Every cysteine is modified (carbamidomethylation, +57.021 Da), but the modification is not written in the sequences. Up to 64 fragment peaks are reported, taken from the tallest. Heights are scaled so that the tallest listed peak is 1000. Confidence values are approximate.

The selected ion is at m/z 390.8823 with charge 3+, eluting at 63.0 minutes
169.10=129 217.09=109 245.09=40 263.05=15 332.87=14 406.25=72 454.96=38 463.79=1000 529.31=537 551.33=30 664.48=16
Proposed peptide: LMDFLFTKR, near certain
Modifications: none; Mass error: -1.4 ppm; Intensity explained: 92%; Cleavages seen: 5 of 8; Precursor neutral mass: 1169.625 Da; Order not shown by the fragments: F6-R9
Matched peaks: 217.09 (a2), 245.09 (b2), 406.25 (y6^2+), 454.96 (y7-H2O^2+), 463.79 (y7^2+), 529.31 (y8^2+), 551.33 (y4), 664.48 (y5)

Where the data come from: The study covers Mus musculus and Rattus norvegicus. Conditions of this sample: material: brain membrane fraction; treatment: affinity purification with anti-TAFA2; method: Orbitrap Elite, CID top10. The proteins had been digested by trypsin. Fragment ions were generated by CID. MS2 resolution: low (0.5 m/z tolerance).